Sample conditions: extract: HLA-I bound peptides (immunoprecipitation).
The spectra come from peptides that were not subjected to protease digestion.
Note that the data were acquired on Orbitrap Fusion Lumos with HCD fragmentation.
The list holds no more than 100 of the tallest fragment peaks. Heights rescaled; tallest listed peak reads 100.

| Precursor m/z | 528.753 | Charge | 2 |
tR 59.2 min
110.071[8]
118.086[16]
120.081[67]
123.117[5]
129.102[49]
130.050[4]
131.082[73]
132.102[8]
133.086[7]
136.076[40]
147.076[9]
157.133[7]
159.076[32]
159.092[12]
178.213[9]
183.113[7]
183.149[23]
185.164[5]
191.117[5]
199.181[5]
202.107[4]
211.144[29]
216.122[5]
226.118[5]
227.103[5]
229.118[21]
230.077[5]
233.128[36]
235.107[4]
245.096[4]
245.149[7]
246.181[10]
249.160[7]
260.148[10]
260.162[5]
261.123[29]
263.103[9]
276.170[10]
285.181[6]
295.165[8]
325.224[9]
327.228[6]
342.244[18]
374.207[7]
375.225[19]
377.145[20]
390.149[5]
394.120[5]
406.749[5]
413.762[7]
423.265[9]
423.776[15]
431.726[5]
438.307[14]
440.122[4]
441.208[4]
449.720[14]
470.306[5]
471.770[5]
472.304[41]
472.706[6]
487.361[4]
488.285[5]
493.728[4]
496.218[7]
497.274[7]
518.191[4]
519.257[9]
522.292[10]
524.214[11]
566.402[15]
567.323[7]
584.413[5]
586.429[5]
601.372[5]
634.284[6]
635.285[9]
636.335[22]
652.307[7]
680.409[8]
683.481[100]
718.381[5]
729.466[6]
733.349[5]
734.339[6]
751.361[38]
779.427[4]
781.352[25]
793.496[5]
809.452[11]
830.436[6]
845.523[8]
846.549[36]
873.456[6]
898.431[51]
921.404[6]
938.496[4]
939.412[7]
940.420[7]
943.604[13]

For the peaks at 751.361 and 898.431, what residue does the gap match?
Subtraction gives 147.070, which matches the residue mass of phenylalanine (F) (147.068).

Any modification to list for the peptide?
Nope.

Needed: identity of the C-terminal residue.
Valine, written V.

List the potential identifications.
SAFDNFKEV, 99%

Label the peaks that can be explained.
m/z 118.086: y(1)
m/z 120.081: imm F
m/z 131.082: a(2)
m/z 159.076: b(2)
m/z 229.118: y(2)-H2O
m/z 375.225: y(3)
m/z 377.145: int. FDN
m/z 441.208: y(7)-NH3++
m/z 449.720: y(7)++
m/z 518.191: b(5)-NH3
m/z 519.257: int. NFKE
m/z 522.292: y(4)
m/z 524.214: int. FDNF
m/z 636.335: y(5)
m/z 733.349: y(6)-H2O
m/z 734.339: y(6)-NH3
m/z 751.361: y(6)
m/z 898.431: y(7)
m/z 921.404: b(8)-H2O
m/z 939.412: b(8)
m/z 940.420: b(8) M+1
Likely interfering peptide: LPYPVKIKV/2 at m/z 528.84, with b(2) 211.144, y(2) 246.181, b(3) 374.207, y(4) 487.361, y(5) 586.429, y(6) 683.481, y(7) 846.549